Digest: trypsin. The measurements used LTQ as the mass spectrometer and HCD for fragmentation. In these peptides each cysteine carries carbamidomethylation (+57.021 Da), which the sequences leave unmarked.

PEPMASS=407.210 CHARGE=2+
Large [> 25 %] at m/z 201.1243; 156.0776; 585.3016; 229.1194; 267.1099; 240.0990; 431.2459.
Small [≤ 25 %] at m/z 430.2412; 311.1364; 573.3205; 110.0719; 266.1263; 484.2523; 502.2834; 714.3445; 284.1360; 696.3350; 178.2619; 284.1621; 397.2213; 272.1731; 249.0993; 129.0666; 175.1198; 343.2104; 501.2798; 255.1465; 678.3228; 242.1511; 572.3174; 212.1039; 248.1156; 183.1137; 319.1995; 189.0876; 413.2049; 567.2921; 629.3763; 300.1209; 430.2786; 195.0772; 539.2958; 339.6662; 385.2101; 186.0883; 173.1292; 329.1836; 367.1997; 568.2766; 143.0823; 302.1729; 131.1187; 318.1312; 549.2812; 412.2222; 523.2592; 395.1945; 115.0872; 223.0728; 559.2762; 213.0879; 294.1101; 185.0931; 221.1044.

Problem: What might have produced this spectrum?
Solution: VETSLQH, 99%

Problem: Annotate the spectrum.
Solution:
156.0776: y1
284.1360: y2
397.2213: y3
484.2523: y4
585.3016: y5
714.3445: y6
229.1194: b2
266.1263: y2-H2O
267.1099: y2-NH3
567.2921: y5-H2O
568.2766: y5-NH3
696.3350: y6-H2O
201.1243: a2
302.1729: a3
189.0876: int TS
242.1511: int LQ
300.1209: int ETS-H2O
318.1312: int ETS
329.1836: int SLQ
110.0719: imm H

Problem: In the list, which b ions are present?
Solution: b2.

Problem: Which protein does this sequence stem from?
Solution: Hypothetical conserved protein (RHE_PD00340, Q8KKS0), residues 159 to 165; number of other genes with the same peptide: 2.

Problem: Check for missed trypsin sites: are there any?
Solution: No.